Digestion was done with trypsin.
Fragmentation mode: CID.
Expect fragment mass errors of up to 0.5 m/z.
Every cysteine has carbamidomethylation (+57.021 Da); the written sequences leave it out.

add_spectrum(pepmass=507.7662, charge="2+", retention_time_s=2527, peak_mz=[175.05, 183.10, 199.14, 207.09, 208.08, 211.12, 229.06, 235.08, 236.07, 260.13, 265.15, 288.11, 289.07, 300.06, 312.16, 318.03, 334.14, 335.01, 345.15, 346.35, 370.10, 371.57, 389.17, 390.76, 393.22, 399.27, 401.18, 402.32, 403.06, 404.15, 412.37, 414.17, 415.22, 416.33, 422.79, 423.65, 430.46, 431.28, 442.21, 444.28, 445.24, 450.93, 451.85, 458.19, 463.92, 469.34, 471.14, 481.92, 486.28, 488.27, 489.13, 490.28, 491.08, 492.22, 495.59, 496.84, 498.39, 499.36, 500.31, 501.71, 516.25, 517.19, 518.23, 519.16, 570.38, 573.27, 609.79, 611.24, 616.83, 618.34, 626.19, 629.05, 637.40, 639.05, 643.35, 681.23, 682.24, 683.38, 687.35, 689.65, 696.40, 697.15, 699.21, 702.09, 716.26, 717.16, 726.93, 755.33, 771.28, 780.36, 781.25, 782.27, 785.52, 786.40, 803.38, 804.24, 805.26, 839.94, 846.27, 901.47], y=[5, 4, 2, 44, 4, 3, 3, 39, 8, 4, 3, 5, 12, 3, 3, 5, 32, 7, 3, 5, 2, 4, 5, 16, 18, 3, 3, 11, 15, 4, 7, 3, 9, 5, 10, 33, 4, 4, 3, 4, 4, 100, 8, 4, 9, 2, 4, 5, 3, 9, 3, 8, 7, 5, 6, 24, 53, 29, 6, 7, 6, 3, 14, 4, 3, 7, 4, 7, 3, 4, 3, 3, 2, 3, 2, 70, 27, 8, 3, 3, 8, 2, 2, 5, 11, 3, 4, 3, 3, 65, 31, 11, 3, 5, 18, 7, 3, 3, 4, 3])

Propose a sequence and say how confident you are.
1. SFVYETLR | 99%

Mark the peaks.
y1 = 175.05 | a2 = 207.09 | b2 = 235.08 | y2 = 288.11 | b3 = 334.14 | y3 = 389.17 | y6^2 = 390.76 | parent-18^2 = 498.39 | y4 = 518.23 | y4 iso1 = 519.16 | b5 = 626.19 | y5 = 681.23 | y5 iso1 = 682.24 | y6 = 780.36 | y6 iso1 = 781.25

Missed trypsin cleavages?
Zero.

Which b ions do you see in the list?
b2, b3 and b5.

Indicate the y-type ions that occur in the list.
y1, y2, y3, y4, y5 and y6.